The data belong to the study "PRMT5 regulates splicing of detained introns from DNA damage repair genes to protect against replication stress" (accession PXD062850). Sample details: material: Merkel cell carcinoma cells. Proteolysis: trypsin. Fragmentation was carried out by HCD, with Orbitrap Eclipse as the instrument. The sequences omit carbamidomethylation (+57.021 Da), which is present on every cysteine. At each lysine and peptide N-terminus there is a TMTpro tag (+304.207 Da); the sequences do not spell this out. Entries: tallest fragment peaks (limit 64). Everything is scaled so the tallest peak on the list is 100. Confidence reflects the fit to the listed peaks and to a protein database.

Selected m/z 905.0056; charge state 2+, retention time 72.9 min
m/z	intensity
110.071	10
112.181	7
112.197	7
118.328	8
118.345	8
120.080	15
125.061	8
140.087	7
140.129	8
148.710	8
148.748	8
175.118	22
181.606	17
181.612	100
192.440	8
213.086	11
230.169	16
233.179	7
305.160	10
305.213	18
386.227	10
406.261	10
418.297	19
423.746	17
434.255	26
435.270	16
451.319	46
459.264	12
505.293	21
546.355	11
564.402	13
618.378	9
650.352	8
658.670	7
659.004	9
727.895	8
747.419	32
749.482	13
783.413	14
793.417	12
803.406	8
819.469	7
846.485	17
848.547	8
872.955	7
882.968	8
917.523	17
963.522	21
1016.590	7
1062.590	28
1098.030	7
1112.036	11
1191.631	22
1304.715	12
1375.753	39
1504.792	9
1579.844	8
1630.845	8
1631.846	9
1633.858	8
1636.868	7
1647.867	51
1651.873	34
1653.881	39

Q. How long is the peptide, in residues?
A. Length: 14 residues.

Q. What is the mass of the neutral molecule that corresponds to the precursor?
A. The value is 1807.997 Da, the product of (m/z − 1.00728) and 2.

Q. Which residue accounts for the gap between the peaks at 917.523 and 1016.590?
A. The gap is 99.067, which matches valine (V), residue mass 99.068.

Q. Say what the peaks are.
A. 175.118 y1 +R, 435.270 y3 +LF, 793.417 y7, 963.522 y9 +AV, 1062.590 y10 +V, 1191.631 y11 +E, 1304.715 y12 +L, 1375.753 y13 +A, 434.255 b1 +E, 505.293 b2 +A, 618.378 b3 +L, 747.419 b4 +E, 846.485 b5 +V, 917.523 b6 +A, 1016.590 b7 +V, 305.160 y2-NH3, 406.261 a1, 120.080 imm F, 305.213 tag ion

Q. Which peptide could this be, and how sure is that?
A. EALEVAVAGTELFR
Assignment confidence: near certain, 99%

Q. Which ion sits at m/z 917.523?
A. The signal at m/z 917.523 is annotated b6: the first 6 residues (EALEVA), charge 1+.

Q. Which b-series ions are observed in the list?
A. b1, b2, b3, b4, b5, b6 and b7.

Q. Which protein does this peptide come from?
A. U3 small nucleolar RNA-associated protein 6 homolog (UTP6, Q9NYH9), residues 387 to 400.

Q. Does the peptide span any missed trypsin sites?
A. Count: 0.